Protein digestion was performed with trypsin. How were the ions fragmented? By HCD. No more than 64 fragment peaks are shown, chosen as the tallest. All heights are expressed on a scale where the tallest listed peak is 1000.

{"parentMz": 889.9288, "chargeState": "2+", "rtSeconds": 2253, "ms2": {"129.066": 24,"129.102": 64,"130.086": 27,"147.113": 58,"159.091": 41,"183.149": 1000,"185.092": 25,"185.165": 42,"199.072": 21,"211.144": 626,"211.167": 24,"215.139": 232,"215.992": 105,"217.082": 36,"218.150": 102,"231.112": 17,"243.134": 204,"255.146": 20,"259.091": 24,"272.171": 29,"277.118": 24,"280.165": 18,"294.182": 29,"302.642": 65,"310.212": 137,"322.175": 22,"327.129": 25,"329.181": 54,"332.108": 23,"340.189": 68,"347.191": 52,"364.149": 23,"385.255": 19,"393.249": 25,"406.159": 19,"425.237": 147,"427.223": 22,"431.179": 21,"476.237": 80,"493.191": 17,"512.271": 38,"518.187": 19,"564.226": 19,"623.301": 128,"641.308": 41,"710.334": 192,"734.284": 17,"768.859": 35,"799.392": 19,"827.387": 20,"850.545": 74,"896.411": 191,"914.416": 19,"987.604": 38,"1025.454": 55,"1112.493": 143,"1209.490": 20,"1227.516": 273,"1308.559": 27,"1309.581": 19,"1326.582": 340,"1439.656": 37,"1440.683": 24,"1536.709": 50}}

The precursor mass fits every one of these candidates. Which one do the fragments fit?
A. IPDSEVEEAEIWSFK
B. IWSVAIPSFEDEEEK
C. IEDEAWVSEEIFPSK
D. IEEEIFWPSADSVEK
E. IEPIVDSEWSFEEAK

Chosen: E (IEPIVDSEWSFEEAK).

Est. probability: 99%
Fragment annotation: y1 +K (147.113), y2 +A (218.150), y3 +E (347.191), y4 +E (476.237), y5 +F (623.301), y6 +S (710.334), y7 +W (896.411), y8 +E (1025.454), y9 +S (1112.493), y10 +D (1227.516), y11 +V (1326.582), y12 +I (1439.656), y13 +P (1536.709), y13^2 (768.859), b2 +IE (243.134), b3 +P (340.189), y1-H2O (129.102), y1-NH3 (130.086), y3-H2O (329.181), y10-H2O (1209.490), y11-H2O (1308.559), b3-H2O (322.175), a2 (215.139), internal PI-CO (183.149), internal SE-H2O (199.072), internal PI (211.144), internal SE (217.082), internal EE (259.091), internal FE (277.118), internal PIV (310.212), internal DSE (332.108), internal SFE (364.149), internal FEE (406.159), internal PIVD (425.237), internal VDSE (431.179), internal SFEE (493.191), internal PIVDS (512.271), internal DSEW (518.187), internal PIVDSE (641.308), immonium W (159.091)